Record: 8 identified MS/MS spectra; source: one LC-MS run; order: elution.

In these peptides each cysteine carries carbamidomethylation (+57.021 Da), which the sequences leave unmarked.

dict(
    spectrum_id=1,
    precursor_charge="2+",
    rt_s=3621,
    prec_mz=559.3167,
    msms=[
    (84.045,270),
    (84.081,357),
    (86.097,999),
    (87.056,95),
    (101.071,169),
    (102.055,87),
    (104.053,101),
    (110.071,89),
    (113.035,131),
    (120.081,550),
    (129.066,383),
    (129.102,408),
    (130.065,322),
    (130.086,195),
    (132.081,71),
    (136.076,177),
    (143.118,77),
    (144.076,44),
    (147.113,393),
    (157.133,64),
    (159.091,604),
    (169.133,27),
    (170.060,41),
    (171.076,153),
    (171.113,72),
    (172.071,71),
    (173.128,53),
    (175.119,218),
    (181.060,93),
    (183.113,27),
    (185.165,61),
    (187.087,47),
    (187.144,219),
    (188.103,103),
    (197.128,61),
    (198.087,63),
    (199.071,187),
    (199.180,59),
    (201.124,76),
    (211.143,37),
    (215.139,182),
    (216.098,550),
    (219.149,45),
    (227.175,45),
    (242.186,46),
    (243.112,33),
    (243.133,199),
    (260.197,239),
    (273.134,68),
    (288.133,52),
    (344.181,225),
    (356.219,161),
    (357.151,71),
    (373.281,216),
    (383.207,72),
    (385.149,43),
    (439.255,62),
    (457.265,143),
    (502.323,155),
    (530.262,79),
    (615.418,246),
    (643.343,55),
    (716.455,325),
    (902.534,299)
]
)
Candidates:
1. TNWTLELLK | 99%
Precursor mass error: +0.8 ppm | Share of listed intensity explained: 65% | Cleavages seen: 6 of 8 | Precursor neutral mass: 1116.619 Da | Order taken from the database: T1-N2, T4-L5
Labelled peaks:
147.113 y1
260.197 y2
373.281 y3
502.323 y4
716.455 y6
902.534 y7
216.098 b2
129.102 y1-H2O
130.086 y1-NH3
242.186 y2-H2O
198.087 b2-H2O
199.071 b2-NH3
385.149 b3-NH3
188.103 a2
187.144 TL-CO internal
197.128 TL-H2O internal
199.180 LL-CO internal
215.139 TL internal
227.175 LL internal
243.133 LE internal
288.133 WT internal
344.181 TLE internal
356.219 LEL internal
457.265 TLEL internal
530.262 WTLE internal
84.045 immonium E-H2O
84.081 immonium K-NH3
86.097 immonium L/I
87.056 immonium N
102.055 immonium E
159.091 immonium W

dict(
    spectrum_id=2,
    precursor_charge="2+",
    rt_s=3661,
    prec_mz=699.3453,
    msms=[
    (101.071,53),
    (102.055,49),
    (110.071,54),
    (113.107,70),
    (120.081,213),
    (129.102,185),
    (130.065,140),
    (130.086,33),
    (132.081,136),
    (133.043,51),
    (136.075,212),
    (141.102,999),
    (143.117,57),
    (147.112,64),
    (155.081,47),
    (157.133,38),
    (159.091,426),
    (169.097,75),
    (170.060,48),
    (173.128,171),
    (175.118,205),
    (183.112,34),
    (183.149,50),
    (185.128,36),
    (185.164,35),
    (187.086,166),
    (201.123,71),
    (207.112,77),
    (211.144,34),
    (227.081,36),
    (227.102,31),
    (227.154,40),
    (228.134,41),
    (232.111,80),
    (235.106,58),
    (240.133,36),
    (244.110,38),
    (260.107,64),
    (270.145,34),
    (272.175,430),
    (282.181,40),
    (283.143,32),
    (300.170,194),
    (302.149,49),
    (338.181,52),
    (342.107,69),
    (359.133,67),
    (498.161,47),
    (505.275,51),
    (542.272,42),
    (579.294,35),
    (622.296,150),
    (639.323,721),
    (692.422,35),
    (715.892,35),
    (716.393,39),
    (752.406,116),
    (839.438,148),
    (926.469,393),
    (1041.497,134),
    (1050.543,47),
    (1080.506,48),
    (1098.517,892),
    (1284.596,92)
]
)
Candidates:
1. IWGDSSLPGFYR | 99%
Precursor mass error: -1.1 ppm | Share of listed intensity explained: 61% | Cleavages seen: 10 of 11 | Precursor neutral mass: 1396.676 Da | Order taken from the database: G9-F10
Labelled peaks:
175.118 y1
338.181 y2
542.272 y4
639.323 y5
752.406 y6
839.438 y7
926.469 y8
1041.497 y9
1098.517 y10
1284.596 y11
300.170 b2
622.296 y5-NH3
1080.506 y10-H2O
272.175 a2
155.081 PG internal
173.128 SL-CO internal
183.112 SL-H2O internal
183.149 LP-CO internal
201.123 SL internal
211.144 LP internal
302.149 PGF internal
359.133 WGD internal
120.081 immonium F
136.075 immonium Y
159.091 immonium W

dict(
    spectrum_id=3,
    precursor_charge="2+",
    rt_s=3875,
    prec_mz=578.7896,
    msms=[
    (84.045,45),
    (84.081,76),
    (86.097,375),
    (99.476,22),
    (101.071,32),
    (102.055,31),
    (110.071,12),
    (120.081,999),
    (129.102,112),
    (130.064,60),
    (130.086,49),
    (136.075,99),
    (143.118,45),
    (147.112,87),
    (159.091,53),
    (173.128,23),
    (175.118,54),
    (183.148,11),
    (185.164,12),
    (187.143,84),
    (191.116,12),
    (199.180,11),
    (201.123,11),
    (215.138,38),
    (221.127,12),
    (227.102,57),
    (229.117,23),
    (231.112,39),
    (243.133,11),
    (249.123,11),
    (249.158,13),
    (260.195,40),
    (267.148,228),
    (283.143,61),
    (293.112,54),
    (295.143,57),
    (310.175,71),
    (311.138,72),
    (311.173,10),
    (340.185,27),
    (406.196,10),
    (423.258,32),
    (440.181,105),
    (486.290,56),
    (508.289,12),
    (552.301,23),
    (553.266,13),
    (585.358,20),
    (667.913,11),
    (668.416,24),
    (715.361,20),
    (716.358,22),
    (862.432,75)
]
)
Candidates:
1. FFFYEIYK | 99%
Precursor mass error: +0.5 ppm | Share of listed intensity explained: 77% | Cleavages seen: 6 of 7 | Precursor neutral mass: 1155.565 Da | Order taken from the database: none
Labelled peaks:
147.112 y1
310.175 y2
423.258 y3
552.301 y4
715.361 y5
862.432 y6
295.143 b2
129.102 y1-H2O
130.086 y1-NH3
267.148 a2
215.138 EI-CO internal
243.133 EI internal
283.143 FY-CO internal
293.112 YE internal
311.138 FY internal
406.196 YEI internal
440.181 FYE internal
553.266 FYEI internal
84.045 immonium E-H2O
84.081 immonium K-NH3
86.097 immonium L/I
102.055 immonium E
120.081 immonium F
136.075 immonium Y

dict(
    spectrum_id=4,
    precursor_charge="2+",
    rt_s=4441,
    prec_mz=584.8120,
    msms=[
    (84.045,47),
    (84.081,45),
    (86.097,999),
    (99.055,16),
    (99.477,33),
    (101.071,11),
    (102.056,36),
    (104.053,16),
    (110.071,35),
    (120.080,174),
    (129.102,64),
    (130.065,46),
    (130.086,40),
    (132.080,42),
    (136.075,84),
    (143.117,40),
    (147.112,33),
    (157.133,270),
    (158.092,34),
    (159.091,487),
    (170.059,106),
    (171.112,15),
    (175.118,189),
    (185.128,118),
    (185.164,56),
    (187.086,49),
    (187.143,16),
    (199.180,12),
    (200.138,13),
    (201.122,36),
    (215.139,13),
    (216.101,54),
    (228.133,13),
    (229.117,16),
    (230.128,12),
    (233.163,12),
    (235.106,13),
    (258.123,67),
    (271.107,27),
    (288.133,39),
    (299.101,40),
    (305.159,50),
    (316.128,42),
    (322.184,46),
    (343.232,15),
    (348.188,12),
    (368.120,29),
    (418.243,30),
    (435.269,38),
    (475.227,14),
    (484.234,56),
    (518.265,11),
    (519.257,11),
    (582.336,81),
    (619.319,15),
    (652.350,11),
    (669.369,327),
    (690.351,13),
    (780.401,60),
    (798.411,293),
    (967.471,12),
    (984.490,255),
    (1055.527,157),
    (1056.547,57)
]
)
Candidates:
1. IAWESFLFR | 99%
Precursor mass error: +1.5 ppm | Share of listed intensity explained: 78% | Cleavages seen: 8 of 8 | Precursor neutral mass: 1167.609 Da | Order taken from the database: none
Labelled peaks:
175.118 y1
322.184 y2
435.269 y3
582.336 y4
669.369 y5
798.411 y6
984.490 y7
1055.527 y8
185.128 b2
158.092 y1-NH3
305.159 y2-NH3
418.243 y3-NH3
780.401 y6-H2O
967.471 y7-NH3
484.234 y7-NH3²⁺
519.257 y8-H2O²⁺
157.133 a2
230.128 AW-CO internal
235.106 SF internal
258.123 AW internal
288.133 WE-CO internal
316.128 WE internal
348.188 SFL internal
84.045 immonium E-H2O
86.097 immonium L/I
102.056 immonium E
120.080 immonium F
159.091 immonium W

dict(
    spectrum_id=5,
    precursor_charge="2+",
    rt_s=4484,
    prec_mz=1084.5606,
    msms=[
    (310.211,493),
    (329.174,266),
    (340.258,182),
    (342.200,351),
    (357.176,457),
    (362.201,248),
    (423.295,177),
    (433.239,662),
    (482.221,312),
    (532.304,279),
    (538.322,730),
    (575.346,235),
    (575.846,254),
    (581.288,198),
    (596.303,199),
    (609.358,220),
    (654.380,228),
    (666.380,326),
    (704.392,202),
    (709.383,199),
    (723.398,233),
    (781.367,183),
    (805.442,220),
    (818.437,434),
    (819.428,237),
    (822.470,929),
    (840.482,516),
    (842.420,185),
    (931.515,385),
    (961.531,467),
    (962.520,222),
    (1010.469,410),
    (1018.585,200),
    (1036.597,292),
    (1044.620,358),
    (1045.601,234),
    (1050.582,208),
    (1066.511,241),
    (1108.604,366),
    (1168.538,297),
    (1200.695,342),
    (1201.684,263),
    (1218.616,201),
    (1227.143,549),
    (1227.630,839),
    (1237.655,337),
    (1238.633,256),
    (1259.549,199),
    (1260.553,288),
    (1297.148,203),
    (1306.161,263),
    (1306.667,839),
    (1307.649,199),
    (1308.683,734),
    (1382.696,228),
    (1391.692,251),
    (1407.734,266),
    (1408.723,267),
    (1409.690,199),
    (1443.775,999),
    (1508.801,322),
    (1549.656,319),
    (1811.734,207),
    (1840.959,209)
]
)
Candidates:
1. ATLDTSATVAEFGPILVDYGK | 90%
Precursor mass error: +0.8 ppm | Share of listed intensity explained: 16% | Cleavages seen: 8 of 20 | Precursor neutral mass: 2167.107 Da | Order taken from the database: A1-A7, G13-L16, D18-K21
Labelled peaks:
482.221 y4
581.288 y5
961.531 y9
1108.604 y10
1237.655 y11
1308.683 y12
1407.734 y13
704.392 y13²⁺
1508.801 y14
842.420 b9-H2O

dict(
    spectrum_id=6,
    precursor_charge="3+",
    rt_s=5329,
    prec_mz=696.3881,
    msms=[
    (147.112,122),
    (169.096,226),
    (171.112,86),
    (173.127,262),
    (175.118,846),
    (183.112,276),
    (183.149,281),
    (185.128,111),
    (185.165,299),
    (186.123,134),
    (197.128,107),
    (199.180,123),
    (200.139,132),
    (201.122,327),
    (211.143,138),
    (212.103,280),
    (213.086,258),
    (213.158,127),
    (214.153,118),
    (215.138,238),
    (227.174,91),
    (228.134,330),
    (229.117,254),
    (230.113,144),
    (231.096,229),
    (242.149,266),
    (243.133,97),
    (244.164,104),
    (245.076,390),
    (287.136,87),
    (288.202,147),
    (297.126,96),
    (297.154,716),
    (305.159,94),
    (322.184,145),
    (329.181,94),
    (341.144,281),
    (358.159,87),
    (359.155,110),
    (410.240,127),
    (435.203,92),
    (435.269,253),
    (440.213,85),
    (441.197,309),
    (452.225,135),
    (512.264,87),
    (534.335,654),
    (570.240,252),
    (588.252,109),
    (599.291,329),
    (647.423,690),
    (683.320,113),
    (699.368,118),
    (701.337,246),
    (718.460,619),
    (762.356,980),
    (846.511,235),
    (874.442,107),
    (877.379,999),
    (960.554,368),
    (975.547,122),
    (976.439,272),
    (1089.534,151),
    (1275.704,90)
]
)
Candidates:
1. GATEVQILDSLNQAIVIFR | 99%
Precursor mass error: +0.1 ppm | Share of listed intensity explained: 32% | Cleavages seen: 12 of 18 | Precursor neutral mass: 2086.142 Da | Order taken from the database: G1-T3, V5-I7, D9-L11
Labelled peaks:
175.118 y1
322.184 y2
435.269 y3
534.335 y4
647.423 y5
718.460 y6
846.511 y7
960.554 y8
1275.704 y11
230.113 b3
359.155 b4
699.368 b7
305.159 y2-NH3
212.103 b3-H2O
341.144 b4-H2O
440.213 b5-H2O

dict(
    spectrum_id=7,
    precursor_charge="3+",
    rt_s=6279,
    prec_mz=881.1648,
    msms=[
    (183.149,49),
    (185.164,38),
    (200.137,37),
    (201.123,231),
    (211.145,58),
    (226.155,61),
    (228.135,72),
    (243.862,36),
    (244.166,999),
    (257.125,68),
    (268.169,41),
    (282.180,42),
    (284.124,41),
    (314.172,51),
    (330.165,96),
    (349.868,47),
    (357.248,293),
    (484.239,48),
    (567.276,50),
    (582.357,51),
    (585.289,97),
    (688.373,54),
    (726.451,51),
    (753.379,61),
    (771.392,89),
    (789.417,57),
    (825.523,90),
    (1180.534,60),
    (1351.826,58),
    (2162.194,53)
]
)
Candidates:
1. SIEATTPALSGYVTALQLVQQLIPK | 90%
Precursor mass error: -0.5 ppm | Share of listed intensity explained: 82% | Cleavages seen: 8 of 24 | Precursor neutral mass: 2640.473 Da | Order taken from the database: S1-I2, A4-A8, L9-V13, T14-L18, Q20-L22, P24-K25
Labelled peaks:
244.166 y2
357.248 y3
726.451 y6
825.523 y7
1351.826 y12
201.123 b2
330.165 b3
771.392 b8
226.155 y2-H2O
484.239 b5-H2O
585.289 b6-H2O
753.379 b8-H2O
183.149 IP-CO internal
211.145 IP internal
228.135 VQ internal
257.125 QQ internal
282.180 PAL internal
314.172 IEA internal

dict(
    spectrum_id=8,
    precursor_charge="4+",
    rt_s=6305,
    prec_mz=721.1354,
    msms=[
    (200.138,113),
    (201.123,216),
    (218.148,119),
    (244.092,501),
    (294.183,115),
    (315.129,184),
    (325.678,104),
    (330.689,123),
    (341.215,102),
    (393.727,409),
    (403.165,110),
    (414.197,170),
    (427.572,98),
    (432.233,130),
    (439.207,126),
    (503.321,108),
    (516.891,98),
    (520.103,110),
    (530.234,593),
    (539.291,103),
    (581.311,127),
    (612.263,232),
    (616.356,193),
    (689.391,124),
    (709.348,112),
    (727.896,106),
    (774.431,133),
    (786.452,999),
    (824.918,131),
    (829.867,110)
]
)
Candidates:
1. DQAVVALCELLGQAGTGLDAIPWTALAK | 90%
Precursor mass error: +2.4 ppm | Share of listed intensity explained: 53% | Cleavages seen: 7 of 27 | Precursor neutral mass: 2880.512 Da | Order taken from the database: D1-Q2, V5-I21, T24-L26, A27-K28
Labelled peaks:
218.148 y2
503.321 y5
689.391 y6
786.452 y7
393.727 y7²⁺
244.092 b2
315.129 b3
414.197 b4
200.138 y2-H2O
201.123 y2-NH3
341.215 AVVA internal
403.165 LCE internal

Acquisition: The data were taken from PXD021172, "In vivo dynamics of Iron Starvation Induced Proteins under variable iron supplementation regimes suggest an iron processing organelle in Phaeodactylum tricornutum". Biological source: Phaeodactylum tricornutum. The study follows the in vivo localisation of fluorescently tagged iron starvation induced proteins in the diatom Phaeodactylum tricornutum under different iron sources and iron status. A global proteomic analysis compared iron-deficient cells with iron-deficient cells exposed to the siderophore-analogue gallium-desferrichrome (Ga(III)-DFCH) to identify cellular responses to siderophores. Sample conditions: material: cells. The enzyme used for digestion was trypsin. Instrument: Q Exactive Plus.